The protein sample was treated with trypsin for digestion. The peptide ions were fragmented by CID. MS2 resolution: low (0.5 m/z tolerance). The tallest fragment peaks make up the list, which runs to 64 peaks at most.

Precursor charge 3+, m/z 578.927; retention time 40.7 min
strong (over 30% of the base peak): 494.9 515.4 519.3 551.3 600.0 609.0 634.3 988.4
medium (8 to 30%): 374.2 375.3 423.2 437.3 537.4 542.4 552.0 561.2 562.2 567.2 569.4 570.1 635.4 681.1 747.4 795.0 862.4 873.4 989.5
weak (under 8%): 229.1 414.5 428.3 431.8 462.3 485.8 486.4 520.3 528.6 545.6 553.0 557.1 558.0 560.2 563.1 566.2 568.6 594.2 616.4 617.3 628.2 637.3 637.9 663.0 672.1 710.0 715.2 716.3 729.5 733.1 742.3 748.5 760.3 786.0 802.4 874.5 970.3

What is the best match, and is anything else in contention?
#1 LGEHYDSADLDGSPMK (0.99)

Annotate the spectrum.
y7^2+	374.2
y3	375.3
y8^2+	431.8
b4	437.3
y4	462.3
b9^2+	494.9
y5	519.3
y5 isotope	520.3
b10-H2O^2+	542.4
b10^2+	551.3
b11-H2O^2+	600.0
b11^2+	609.0
y6-H2O	616.4
y6	634.3
y6 isotope	635.4
b12^2+	637.3
b13^2+	681.1
y7	747.4
y7 isotope	748.5
b15^2+	795.0
b7	802.4
y8	862.4
b8	873.4
b8 isotope	874.5
b9	988.4
b9 isotope	989.5